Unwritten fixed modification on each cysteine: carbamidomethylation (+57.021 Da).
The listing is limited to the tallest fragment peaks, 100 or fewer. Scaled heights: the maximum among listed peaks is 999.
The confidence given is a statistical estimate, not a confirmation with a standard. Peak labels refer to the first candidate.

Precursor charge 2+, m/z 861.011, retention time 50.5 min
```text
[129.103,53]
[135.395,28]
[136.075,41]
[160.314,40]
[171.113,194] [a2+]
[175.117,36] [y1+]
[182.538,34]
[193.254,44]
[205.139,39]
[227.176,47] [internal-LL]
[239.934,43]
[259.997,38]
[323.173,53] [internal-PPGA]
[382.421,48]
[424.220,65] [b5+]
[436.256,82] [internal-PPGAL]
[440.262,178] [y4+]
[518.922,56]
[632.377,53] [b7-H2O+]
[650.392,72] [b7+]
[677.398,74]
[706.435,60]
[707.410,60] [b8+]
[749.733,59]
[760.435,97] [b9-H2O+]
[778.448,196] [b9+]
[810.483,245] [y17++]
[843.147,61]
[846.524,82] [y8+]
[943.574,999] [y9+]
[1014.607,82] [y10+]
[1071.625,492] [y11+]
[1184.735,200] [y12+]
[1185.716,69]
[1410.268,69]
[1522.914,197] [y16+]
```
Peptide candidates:
* TPPGALLGAPPPLVPAPR - almost certain
Modifications: none
Backbone bonds with an ion: 10 of 17
Species: Homo sapiens
Residues the ladder does not order: P3-A5, P11-V14, P15-P17

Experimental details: The analysed material came from Homo sapiens. Protease: trypsin. Precursors were fragmented using HCD.